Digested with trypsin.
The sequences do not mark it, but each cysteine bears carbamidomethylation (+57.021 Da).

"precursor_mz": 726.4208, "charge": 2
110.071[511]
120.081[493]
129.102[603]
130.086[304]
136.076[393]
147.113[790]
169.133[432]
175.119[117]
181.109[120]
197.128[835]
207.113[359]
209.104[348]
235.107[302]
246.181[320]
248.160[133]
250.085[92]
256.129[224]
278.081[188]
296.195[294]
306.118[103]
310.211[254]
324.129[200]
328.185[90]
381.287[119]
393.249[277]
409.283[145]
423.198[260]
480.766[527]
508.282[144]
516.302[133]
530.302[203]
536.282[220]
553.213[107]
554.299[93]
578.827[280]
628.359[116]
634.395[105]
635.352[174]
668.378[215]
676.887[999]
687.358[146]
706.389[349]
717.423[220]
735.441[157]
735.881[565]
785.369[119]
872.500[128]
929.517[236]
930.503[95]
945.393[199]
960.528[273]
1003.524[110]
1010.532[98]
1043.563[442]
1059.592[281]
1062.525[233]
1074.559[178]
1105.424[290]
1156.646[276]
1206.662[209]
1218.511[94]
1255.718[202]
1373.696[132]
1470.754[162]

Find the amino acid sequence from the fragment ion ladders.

The neutral mass of the precursor (m/z 726.4208, 2+) is 1450.827 Da.

y ladder, starting at 19.018 for water plus a proton, read from the C-terminus:
y1 147.113: +128.095 = K
y2 246.181: +99.068 = V
y3 393.249: +147.068 = F
y 634.395: +241.146 = a gap that may be L/I + Q (this step gives no order)
y 735.441: +101.046 = T
y 872.500: +137.059 = H
y 929.517: +57.017 = G
y 1043.563: +114.046 = N
y 1156.646: +113.083 = L/I
y 1255.718: +99.072 = V
From the last y ion up to MH+: 196.12 = a gap that may be P + V (this step gives no order)

Reading the b ions from the N-terminus, with a proton (1.007) as the start:
b2 197.128: +196.121 = a gap that may be P + V (this step gives no order)
b3 296.195: +99.067 = V
b4 409.283: +113.088 = L/I
b 960.528: +551.245 = a gap, not read here
b 1059.592: +99.064 = V
b 1206.662: +147.070 = F
Delta mass, final b ion to full peptide (MH+ minus water): 227.16 = a gap that may be K + V (this step gives no order)

Given the precursor mass, the b ion at 960.528 and the y ion at 634.395 break bonds that are 142.08 apart: maybe A + A

Partial sequence: [196.121]VLNGHT[142.08]VFVK. Each L may be isoleucine.

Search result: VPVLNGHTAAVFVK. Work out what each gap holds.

196.121 = VP (calculated 196.121)
142.08 = AA (calculated 142.074)
Calculated mass 1450.830 Da; observed 1450.827 Da.

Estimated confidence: near certain
Assigned peaks: imm H = 110.071, imm F = 120.081, y1-H2O = 129.102, y1-NH3 = 130.086, y1 = 147.113, a2 = 169.133, b2 = 197.128, y2 = 246.181, b3 = 296.195, int PVL = 310.211, a4 = 381.287, y3 = 393.249, b4 = 409.283, b10++ = 480.766, b11++ = 530.302, y11++ = 578.827, y12++ = 628.359, y6 = 634.395, y13-NH3++ = 668.378, y13++ = 676.887, prec-H2O++ = 717.423, y7 = 735.441, y8 = 872.500, y9 = 929.517, b10 = 960.528, y10 = 1043.563, b11 = 1059.592, y11 = 1156.646, b12 = 1206.662, y12 = 1255.718
Further peaks fit a co-eluting peptide: HADVIVAPPTLPGRDEPYTK [z=3] - b2 = 209.104, y2 = 248.160, b3 = 324.129, b4 = 423.198, b5 = 536.282, b6 = 635.352, b7 = 706.389, y9 = 1062.525, y12 = 1373.696, y13 = 1470.754